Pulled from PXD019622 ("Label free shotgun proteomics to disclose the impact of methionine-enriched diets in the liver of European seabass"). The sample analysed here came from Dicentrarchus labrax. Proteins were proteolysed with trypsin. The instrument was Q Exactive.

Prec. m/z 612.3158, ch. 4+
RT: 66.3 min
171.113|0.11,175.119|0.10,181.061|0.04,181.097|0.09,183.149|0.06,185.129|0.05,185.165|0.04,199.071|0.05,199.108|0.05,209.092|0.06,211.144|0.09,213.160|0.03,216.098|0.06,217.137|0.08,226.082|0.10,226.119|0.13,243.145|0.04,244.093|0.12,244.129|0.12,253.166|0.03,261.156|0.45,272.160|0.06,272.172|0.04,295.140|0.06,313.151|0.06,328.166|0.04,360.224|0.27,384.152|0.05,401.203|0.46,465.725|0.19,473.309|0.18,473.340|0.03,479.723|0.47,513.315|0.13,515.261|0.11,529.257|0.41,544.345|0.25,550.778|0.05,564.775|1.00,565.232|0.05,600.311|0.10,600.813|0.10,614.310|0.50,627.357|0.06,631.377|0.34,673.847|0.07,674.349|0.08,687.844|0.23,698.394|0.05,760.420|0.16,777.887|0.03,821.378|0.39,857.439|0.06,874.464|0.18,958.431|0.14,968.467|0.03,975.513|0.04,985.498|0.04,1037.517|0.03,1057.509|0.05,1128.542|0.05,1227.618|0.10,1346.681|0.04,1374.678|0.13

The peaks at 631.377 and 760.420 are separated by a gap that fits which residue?
The gap equals 129.043 and corresponds to glutamate (E), which has a residue mass of 129.043.

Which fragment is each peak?
* 171.113 = int. VA
* 181.097 = int. PT-H2O
* 185.129 = int. AL
* 185.165 = int. LV-CO
* 199.108 = int. PT
* 213.160 = int. LV
* 216.098 = int. TN
* 226.082 = int. NE-H2O
* 243.145 = y2-H2O
* 244.093 = int. NE
* 244.129 = y2-NH3
* 253.166 = b2-NH3
* 261.156 = y2
* 272.160 = int. SAL
* 295.140 = int. PTN-H2O
* 313.151 = int. PTN
* 360.224 = y3
* 401.203 = int. ESAL
* 473.309 = y4
* 479.723 = b8++
* 529.257 = b9++
* 544.345 = y5
* 564.775 = b10++
* 614.310 = b11++
* 631.377 = y6
* 687.844 = b12++
* 760.420 = y7
* 777.887 = b14-H2O++
* 821.378 = b7
* 857.439 = y8-NH3
* 874.464 = y8
* 958.431 = b8
* 975.513 = y9
* 1057.509 = b9
* 1128.542 = b10
* 1227.618 = b11
* 1346.681 = a12
* 1374.678 = b12

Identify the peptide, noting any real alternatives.
IRYESGDHVAVFPTNESALVNK (prob. 99%)

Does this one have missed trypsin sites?
The number of missed sites is 1: after R2.